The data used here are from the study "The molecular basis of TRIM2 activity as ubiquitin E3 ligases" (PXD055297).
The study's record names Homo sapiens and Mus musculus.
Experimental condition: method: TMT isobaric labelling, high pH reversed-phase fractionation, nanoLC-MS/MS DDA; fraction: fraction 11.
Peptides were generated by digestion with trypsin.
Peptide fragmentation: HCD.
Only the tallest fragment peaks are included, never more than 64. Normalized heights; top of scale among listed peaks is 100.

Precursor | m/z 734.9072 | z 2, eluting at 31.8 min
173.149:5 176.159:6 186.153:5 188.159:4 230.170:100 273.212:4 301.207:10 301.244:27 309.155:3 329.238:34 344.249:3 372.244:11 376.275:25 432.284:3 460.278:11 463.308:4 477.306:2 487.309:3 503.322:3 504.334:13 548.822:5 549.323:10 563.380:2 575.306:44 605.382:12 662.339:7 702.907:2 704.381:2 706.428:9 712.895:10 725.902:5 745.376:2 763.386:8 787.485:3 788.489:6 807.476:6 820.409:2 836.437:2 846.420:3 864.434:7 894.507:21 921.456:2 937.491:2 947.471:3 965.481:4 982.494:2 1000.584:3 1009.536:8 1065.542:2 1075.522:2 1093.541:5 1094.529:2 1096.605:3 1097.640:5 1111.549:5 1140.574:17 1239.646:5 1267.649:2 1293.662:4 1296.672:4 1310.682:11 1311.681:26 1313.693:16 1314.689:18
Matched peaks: 376.275 y1 +K(tmt) | 504.334 y2 +Q | 605.382 y3 +T | 706.428 y4 +T | 807.476 y5 +T | 894.507 y6 +S | 1009.536 y7 +D | 1140.574 y8 +M | 329.238 b1 +(tmt)-V | 460.278 b2 +M | 575.306 b3 +D | 662.339 b4 +S | 763.386 b5 +T | 864.434 b6 +T | 965.481 b7 +T | 1093.541 b8 +Q | 487.309 y2-NH3 | 745.376 b5-H2O | 846.420 b6-H2O | 947.471 b7-H2O | 1075.522 b8-H2O | 301.244 a1 | 432.284 a2 | 836.437 a6 | 937.491 a7 | 1065.542 a8 | 725.902 parent-H2O++ | 230.170 cleaved tag
Assignment: (tmt)-VMDSTTTQK(tmt), probability 99%
Mods: a TMT 6/10/11-plex tag on the N-terminus and a TMT 6/10/11-plex tag on K9
Theoretical neutral mass: 1467.8009 Da
Precursor error: -0.7 ppm
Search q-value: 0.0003
Neutral mass: 1467.800 Da